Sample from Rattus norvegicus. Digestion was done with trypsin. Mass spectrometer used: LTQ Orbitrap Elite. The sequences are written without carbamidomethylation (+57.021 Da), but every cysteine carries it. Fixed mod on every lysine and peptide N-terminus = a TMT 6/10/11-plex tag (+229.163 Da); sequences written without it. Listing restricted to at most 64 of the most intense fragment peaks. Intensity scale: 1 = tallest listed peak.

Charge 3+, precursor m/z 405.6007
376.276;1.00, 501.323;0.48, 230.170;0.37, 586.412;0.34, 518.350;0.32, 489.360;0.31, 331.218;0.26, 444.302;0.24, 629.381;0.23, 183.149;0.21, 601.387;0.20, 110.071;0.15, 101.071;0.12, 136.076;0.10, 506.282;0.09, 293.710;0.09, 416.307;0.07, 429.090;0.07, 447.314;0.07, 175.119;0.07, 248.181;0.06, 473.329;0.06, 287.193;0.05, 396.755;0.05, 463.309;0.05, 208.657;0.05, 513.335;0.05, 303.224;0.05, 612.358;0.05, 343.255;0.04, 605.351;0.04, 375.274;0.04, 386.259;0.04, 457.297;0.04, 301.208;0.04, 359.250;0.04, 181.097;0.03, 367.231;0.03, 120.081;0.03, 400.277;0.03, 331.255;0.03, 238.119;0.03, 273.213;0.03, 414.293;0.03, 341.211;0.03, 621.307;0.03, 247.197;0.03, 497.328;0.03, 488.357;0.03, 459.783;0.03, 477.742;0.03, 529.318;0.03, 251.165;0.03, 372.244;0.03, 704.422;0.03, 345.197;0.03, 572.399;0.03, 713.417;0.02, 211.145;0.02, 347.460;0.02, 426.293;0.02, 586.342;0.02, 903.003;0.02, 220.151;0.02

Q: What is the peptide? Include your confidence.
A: TLGQPIK - 0.99

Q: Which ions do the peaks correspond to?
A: 376.276: y1, 501.323: b3, 230.170: tag ion, 586.412: y3, 489.360: y2, 331.218: b1, 444.302: b2, 629.381: b4, 183.149: int. PI-CO, 601.387: a4, 101.071: immonium Q, 293.710: y3++, 416.307: a2, 473.329: a3, 303.224: a1, 612.358: b4-NH3, 359.250: y1-NH3, 211.145: int. PI, 426.293: b2-H2O